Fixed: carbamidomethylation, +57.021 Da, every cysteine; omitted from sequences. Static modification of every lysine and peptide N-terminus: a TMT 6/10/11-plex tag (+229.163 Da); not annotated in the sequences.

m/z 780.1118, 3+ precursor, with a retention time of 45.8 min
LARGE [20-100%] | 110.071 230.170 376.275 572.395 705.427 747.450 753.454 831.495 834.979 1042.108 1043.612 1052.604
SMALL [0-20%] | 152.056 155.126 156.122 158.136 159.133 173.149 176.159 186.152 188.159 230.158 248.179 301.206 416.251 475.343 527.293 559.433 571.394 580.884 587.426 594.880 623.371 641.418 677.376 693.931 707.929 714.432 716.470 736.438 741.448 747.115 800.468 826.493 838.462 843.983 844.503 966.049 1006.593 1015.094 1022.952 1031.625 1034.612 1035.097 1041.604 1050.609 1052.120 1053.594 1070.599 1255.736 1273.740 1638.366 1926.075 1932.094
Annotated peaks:
230.170: intact tag
747.450: parent-H3PO4(3+)
572.395: y3
831.495: b3
376.275: y1
834.979: b9-H3PO4(2+)
705.427: y9-H3PO4(2+)
416.251: b3(2+)
594.880: b4(2+)
641.418: y4-H3PO4
707.929: b6(2+)
800.468: b8(2+)
587.426: b1
716.470: b2
736.438: b7(2+)
826.493: y6-H3PO4
475.343: y2
559.433: a1
Peptide call: KEDKPEGQS[+79.9663]PVK
Confidence: almost certain, 99%
Mods: phosphorylation on S9 | Calculated monoisotopic mass: 2337.3117 Da | Precursor mass error: +0.8 ppm | Intensity explained: 51% | Backbone bonds with an ion: 10 of 11 | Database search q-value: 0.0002 | Species: Homo sapiens

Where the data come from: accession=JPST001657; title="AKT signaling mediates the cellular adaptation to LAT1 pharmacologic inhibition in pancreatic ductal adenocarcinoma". The sample originates from Homo sapiens. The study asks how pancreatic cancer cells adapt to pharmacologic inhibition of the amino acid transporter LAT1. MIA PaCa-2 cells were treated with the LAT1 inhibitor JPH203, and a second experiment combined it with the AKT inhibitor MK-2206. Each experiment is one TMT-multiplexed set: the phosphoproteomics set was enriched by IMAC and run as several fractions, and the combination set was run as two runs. The protease here was trypsin. The instrument used was Q Exactive.